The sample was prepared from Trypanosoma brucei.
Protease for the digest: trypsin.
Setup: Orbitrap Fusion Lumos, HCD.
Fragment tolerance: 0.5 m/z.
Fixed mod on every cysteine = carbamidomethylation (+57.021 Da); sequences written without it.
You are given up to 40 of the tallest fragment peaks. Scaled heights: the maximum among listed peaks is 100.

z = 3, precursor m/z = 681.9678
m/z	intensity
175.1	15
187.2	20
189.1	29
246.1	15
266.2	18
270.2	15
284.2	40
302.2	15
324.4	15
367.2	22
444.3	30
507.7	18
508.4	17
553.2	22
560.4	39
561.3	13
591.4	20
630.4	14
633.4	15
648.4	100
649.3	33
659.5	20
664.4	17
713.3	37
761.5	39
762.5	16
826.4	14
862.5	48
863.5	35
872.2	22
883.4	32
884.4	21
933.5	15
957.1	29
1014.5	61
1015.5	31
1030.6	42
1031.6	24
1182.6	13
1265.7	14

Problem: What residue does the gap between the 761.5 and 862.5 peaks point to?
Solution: The gap amounts to 101.0; the matching residue is threonine (T) at residue mass 101.0.

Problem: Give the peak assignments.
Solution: y2 +HK at 284.2; y3 +C at 444.3; y4 +F at 591.4; y5 +G at 648.4; y6 +I at 761.5; y7 +T at 862.5; y8 +A at 933.5; y9 +P at 1030.6; y18 2+ at 957.1; b2 +MG at 189.1; b3 +I at 302.2; b10 at 1014.5; b10 2+ at 507.7; b12 +PA at 1182.6; y2-H2O at 266.2; b13-H2O at 1265.7; y12 2+ or y5-H2O at 630.4; b13-H2O 2+ or b18 3+ at 633.4; y16 2+ or b17-H2O 2+ at 872.2; y5 13C at 649.3; y6 13C at 762.5; b10 13C at 1015.5; y9 13C at 1031.6

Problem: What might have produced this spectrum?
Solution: MGICGEHGGDPATIGFCHK
Posterior probability: 99%

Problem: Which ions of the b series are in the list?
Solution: b2, b3, b10 and b12.